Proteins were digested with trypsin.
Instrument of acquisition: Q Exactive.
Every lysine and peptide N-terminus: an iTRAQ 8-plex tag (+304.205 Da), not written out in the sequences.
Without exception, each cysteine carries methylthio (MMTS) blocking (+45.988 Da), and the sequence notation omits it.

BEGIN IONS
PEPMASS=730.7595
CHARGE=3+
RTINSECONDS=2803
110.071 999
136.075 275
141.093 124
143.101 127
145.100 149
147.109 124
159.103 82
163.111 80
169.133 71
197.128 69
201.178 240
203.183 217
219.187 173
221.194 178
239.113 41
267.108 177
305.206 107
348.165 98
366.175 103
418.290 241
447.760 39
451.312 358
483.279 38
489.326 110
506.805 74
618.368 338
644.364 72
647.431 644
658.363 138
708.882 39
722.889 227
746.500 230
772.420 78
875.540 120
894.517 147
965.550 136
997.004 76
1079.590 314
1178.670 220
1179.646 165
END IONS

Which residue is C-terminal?
Lysine [K].

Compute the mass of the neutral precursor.
2189.257 Da, found by subtracting 1.00728 from the m/z and multiplying the difference by 3.

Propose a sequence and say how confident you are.
- LAEIYANVHEVPVK, probability 0.99

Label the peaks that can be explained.
imm H at 110.071 | y3+ at 647.431 | y1+ at 451.312 | b3+ at 618.368 | b7+ at 1079.590 | imm Y at 136.075 | b1+ at 418.290 | y4+ at 746.500 | b10++ at 722.889 | b8+ at 1178.670 | internal HE at 267.108 | b5+ at 894.517 | b9++ at 658.363 | b6+ at 965.550 | y5+ at 875.540 | b2+ at 489.326 | tag ion at 305.206 | internal VHE at 366.175 | internal VHE-H2O at 348.165 | b11++ at 772.420 | y6++ at 506.805 | internal VP-CO at 169.133 | internal VP at 197.128 | internal HE-CO at 239.113

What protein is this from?
Putative nudix hydrolase 6 (ndx-6, A0A0V1J7S3), residues 340 to 353; it is shared, with other genes numbering 1.

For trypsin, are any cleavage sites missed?
It has none.